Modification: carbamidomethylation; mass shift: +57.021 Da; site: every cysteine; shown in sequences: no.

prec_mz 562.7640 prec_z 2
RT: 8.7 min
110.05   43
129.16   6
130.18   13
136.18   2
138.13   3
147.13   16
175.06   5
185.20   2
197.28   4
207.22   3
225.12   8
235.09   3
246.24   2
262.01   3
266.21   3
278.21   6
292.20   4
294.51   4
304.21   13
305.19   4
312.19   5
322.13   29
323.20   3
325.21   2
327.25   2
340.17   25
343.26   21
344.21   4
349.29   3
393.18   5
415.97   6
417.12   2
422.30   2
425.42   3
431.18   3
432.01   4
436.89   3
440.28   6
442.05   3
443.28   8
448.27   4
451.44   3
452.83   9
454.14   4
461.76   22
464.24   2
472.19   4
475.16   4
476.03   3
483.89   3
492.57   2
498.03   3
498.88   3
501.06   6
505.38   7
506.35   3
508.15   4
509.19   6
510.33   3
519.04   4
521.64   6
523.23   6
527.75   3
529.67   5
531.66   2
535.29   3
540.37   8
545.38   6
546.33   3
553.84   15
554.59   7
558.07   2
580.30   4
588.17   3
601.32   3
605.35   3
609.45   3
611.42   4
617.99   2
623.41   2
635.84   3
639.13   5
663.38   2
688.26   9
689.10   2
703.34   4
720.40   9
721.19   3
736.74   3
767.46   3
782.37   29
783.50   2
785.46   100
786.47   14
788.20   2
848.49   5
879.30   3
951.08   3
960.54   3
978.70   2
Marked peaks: 785.46 is y7; 110.05 is imm. H; 322.13 is b3-H2O; 782.37 is b7; 340.17 is b3; 461.76 is y8^2; 343.26 is y3; 147.13 is y1; 553.84 is precursor-H2O^2; 786.47 is y7 iso1; 130.18 is y1-NH3; 688.26 is y6; 452.83 is y8-H2O^2; 129.16 is y1-H2O; 312.19 is a3; 175.06 is a2; 767.46 is y7-H2O; 879.30 is b8; 601.32 is y5; 246.24 is y2; 325.21 is y3-H2O; 689.10 is y6 iso1; 783.50 is b7 iso1
ID: DSHPSEEPVK
Probability: 99%
Alternatives: none
Modified residues: none; Formula: C47H73N13O19; Matched intensity: 55%; Backbone bonds with an ion: 7 of 9; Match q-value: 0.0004; Protein: Probable ATP-dependent RNA helicase DDX59 (DDX59, Q5T1V6); Position in protein: 83-92; Species: Homo sapiens

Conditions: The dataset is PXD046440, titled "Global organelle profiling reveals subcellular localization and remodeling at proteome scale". The study's record names Homo sapiens and Human coronavirus OC43. Sample conditions: strain: HEK293; material: cells. Digestion enzyme: trypsin. The peptide ions were fragmented by HCD; the mass spectrometer was Orbitrap Fusion Lumos. Fragment m/z values are accurate only to about 0.5.